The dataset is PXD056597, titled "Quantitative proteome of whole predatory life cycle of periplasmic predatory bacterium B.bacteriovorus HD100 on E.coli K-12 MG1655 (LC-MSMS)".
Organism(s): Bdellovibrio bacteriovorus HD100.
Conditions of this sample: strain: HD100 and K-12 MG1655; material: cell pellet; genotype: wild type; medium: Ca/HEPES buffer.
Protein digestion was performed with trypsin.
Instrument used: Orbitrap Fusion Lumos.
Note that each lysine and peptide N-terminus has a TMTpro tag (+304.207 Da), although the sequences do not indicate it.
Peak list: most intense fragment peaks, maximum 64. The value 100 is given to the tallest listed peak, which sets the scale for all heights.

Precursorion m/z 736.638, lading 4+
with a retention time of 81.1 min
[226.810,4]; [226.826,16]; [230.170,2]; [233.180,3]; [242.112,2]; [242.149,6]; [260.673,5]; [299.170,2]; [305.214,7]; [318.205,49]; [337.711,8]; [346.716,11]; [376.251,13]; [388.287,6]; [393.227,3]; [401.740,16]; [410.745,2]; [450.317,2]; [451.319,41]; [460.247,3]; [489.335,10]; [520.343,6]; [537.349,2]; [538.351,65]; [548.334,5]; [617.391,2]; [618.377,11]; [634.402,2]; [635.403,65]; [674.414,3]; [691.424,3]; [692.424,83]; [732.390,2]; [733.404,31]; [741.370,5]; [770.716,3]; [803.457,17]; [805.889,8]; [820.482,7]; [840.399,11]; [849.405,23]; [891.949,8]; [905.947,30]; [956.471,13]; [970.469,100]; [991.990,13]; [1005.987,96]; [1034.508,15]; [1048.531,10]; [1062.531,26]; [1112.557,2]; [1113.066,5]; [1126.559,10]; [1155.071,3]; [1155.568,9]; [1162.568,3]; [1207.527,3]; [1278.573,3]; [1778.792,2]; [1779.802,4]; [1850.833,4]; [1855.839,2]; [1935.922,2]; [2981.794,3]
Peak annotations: internal-GPS = 242.11 | internal-LQ = 242.15 | y2-H2O 2+ = 260.67 | internal-LQG = 299.17 | tag ion = 305.21 | y3 2+ = 318.21 | y4-H2O 2+ = 337.71 | y4 2+ = 346.72 | b1 = 376.25 | y5-H2O 2+ = 401.74 | y5 2+ = 410.75 | y1 = 451.32 | b2 = 489.34 | y2-H2O = 520.34 | y2 = 538.35 | y3-H2O = 617.39 | b3 = 618.38 | y3 = 635.40 | y4-H2O = 674.41 | y4 = 692.42 | b4 = 733.40 | b9 2+ = 741.37 | y5-NH3 = 803.46 | b10 2+ = 805.89 | y5 = 820.48 | b11-H2O 2+ = 840.40 | b11 2+ = 849.41 | b12 2+ = 905.95 | b13 2+ = 970.47 | b14 2+ = 1005.99 | b6 = 1034.51 | b15 2+ = 1062.53 | b16 2+ = 1126.56 | b17 2+ = 1155.07 | b17 2+ isotope = 1155.57 | b7 = 1162.57
Best candidate: AIEDWDQYRESLEALQGPSK
Est. probability: 99%
PTMs: only the fixed ones | Formula: C118[13C]14H205N29[15N]4O42 | Calculated monoisotopic mass: 2942.5271 Da | Explained intensity: 86% | Bond coverage: 17 of 19 | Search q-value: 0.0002 | Organism: Bdellovibrio bacteriovorus | Measured neutral mass: 2942.523 Da | Order taken from the database: W5-D6, Y8-R9